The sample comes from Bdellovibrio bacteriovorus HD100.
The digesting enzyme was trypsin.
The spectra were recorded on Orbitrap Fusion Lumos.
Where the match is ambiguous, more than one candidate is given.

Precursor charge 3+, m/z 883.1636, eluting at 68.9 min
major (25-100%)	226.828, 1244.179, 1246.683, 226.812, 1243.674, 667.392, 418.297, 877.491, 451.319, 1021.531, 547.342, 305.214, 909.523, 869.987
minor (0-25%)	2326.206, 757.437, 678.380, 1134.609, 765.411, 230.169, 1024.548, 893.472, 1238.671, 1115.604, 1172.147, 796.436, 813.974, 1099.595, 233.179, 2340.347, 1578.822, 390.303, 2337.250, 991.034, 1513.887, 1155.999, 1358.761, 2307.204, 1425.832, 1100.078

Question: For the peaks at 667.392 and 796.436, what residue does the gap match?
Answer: The gap comes to 129.044. The residue that fits is glutamate (E), residue mass 129.043.

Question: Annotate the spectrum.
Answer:
305.214,intact tag
390.303,a1
418.297,b1
451.319,y1
547.342,b2
667.392,y3
678.380,b3
757.437,y8++
765.411,b4
796.436,y4
813.974,y9++
869.987,b11++
877.491,p-NH3+++
893.472,b5
909.523,y5
991.034,b13++
1021.531,b7
1024.548,y6
1115.604,y15++
1134.609,b8
1513.887,y8

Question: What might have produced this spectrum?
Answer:
#1 (tmtpro)-LEMSQGAIGK(tmtpro)DLESEK(tmtpro) (high)

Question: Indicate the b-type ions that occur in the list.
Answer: b1, b2, b3, b4, b5, b7, b8, b11 and b13.

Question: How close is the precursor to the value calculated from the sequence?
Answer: Referenced to the computed m/z of 883.1646, the error is -1.1 ppm.